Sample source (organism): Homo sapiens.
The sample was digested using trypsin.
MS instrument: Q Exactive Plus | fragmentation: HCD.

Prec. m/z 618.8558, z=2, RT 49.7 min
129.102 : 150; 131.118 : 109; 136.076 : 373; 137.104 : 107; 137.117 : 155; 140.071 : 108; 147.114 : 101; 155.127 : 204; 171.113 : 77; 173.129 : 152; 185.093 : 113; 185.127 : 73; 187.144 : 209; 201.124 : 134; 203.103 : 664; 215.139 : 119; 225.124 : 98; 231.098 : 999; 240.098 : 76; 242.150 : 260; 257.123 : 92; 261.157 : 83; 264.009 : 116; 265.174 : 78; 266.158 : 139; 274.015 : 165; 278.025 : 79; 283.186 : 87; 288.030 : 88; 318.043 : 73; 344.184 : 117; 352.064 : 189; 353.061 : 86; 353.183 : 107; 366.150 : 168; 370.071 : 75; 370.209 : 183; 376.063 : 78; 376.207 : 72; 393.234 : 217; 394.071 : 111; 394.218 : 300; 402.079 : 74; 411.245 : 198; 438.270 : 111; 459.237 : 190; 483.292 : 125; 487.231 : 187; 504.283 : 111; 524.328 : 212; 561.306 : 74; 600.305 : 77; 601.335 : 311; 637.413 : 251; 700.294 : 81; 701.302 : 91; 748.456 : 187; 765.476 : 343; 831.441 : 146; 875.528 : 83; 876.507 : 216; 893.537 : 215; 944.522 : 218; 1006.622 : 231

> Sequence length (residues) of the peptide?
Residues: 10.

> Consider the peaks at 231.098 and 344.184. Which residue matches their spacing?
Observed difference: 113.086. Matching residue: leucine or isoleucine (L/I). Residue mass: 113.084.

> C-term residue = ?
It is lysine (K).

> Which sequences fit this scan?
TELQQLIQQK[Label:13C(6)15N(2)]
Match probability: 99%
Could also be: none found

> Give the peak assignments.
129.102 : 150 [none]; 131.118 : 109 [none]; 136.076 : 373 [none]; 137.104 : 107 [none]; 137.117 : 155 [y1-18]; 140.071 : 108 [none]; 147.114 : 101 [none]; 155.127 : 204 [y1]; 171.113 : 77 [none]; 173.129 : 152 [none]; 185.093 : 113 [none]; 185.127 : 73 [none]; 187.144 : 209 [none]; 201.124 : 134 [none]; 203.103 : 664 [a2]; 215.139 : 119 [none]; 225.124 : 98 [none]; 231.098 : 999 [b2]; 240.098 : 76 [none]; 242.150 : 260 [int. LQ]; 257.123 : 92 [int. QQ]; 261.157 : 83 [none]; 264.009 : 116 [none]; 265.174 : 78 [y2-18]; 266.158 : 139 [y2-17]; 274.015 : 165 [none]; 278.025 : 79 [none]; 283.186 : 87 [y2]; 288.030 : 88 [none]; 318.043 : 73 [none]; 344.184 : 117 [b3]; 352.064 : 189 [none]; 353.061 : 86 [none]; 353.183 : 107 [none]; 366.150 : 168 [none]; 370.071 : 75 [none]; 370.209 : 183 [int. LQQ]; 376.063 : 78 [none]; 376.207 : 72 [none]; 393.234 : 217 [y3-18]; 394.071 : 111 [none]; 394.218 : 300 [y3-17]; 402.079 : 74 [none]; 411.245 : 198 [y3]; 438.270 : 111 [none]; 459.237 : 190 [none]; 483.292 : 125 [int. LQQL]; 487.231 : 187 [none]; 504.283 : 111 [none]; 524.328 : 212 [y4]; 561.306 : 74 [none]; 600.305 : 77 [b5]; 601.335 : 311 [none]; 637.413 : 251 [y5]; 700.294 : 81 [none]; 701.302 : 91 [none]; 748.456 : 187 [y6-17]; 765.476 : 343 [y6]; 831.441 : 146 [none]; 875.528 : 83 [none]; 876.507 : 216 [y7-17]; 893.537 : 215 [y7]; 944.522 : 218 [none]; 1006.622 : 231 [y8]

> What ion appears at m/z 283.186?
m/z 283.186 is labelled y2, which refers to the last 2 residues (QK), charge 1+.

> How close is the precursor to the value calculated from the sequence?
Calculated m/z 618.8555 implies an error of +0.4 ppm.